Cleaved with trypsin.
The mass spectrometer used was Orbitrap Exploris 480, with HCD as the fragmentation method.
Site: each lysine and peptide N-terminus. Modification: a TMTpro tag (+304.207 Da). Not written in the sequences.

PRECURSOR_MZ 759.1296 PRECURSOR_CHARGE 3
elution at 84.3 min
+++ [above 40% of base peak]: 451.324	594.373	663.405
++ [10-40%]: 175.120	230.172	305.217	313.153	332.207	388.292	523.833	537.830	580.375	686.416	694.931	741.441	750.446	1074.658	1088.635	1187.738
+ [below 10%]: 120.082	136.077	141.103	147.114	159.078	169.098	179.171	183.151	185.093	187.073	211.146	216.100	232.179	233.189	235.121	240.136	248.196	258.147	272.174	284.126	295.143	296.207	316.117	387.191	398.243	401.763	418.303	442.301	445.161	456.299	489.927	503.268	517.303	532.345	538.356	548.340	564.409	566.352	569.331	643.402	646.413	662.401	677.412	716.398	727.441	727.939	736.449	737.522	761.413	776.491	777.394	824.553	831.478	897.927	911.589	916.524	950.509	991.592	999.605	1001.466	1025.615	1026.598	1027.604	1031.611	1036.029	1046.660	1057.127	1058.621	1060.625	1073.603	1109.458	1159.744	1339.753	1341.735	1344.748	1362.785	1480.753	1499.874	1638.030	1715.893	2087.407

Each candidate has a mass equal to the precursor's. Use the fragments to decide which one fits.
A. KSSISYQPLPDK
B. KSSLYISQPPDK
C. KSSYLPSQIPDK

C, that is, KSSYLPSQIPDK. The number of matched b and y ions is 11 for A, 11 for B and 18 for C.

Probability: 99%
Fragment annotation:
451.324,y1
566.352,y2
663.405,y3
332.207,y3++
776.491,y4
991.592,y6
1088.635,y7
737.522,b1
824.553,b2
911.589,b3
456.299,b3++
1074.658,b4
537.830,b4++
1187.738,b5
594.373,b5++
686.416,b7++
1499.874,b8
750.446,b8++
548.340,y2-H2O
761.413,y11-NH3++
677.412,b7-H2O++
741.441,b8-H2O++
1046.660,a4
1159.744,a5
183.151,int LP-CO
185.093,int PS
211.146,int LP
216.100,int SQ
295.143,int PSQ-H2O
313.153,int PSQ
136.077,imm(Y)
305.217,tag ion